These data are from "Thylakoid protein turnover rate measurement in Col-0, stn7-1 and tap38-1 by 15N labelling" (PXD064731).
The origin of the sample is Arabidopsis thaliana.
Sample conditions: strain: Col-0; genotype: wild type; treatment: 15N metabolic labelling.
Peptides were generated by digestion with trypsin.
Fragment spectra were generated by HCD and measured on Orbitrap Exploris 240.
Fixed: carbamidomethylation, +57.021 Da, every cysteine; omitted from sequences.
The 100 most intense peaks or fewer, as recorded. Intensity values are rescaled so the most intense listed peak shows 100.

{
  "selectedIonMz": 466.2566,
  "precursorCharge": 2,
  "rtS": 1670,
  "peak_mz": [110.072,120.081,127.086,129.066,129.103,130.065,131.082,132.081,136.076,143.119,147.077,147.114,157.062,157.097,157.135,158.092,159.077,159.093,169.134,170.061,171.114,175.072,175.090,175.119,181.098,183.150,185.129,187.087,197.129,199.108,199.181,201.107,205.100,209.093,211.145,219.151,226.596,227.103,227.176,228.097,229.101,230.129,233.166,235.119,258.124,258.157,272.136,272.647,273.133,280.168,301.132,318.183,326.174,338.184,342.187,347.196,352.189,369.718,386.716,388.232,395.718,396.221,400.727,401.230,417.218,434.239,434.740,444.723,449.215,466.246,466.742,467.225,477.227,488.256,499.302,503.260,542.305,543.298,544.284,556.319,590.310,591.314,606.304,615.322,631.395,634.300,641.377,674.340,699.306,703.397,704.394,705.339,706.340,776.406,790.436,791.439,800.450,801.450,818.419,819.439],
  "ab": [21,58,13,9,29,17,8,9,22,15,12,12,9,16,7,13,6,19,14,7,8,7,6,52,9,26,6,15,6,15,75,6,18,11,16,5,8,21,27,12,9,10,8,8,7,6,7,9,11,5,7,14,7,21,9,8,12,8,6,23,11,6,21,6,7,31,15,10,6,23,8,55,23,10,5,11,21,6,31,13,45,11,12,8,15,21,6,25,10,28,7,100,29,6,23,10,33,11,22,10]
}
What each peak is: 158.092 -> y1-NH3, 175.119 -> y1, 199.181 -> a2, 227.176 -> b2, 272.136 -> y2-NH3, 388.232 -> y3, 503.260 -> y4, 544.284 -> b5, 634.300 -> y5, 705.339 -> y6, 706.340 -> y6 isotope, 818.419 -> y7
Best candidate: ILAMDVNR, confident
Elemental formula: C39H70N12O12S
Error: +3.2 ppm
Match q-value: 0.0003
Species: Arabidopsis thaliana
Precursor neutral mass: 930.499 Da
Order not shown by the fragments: V6-N7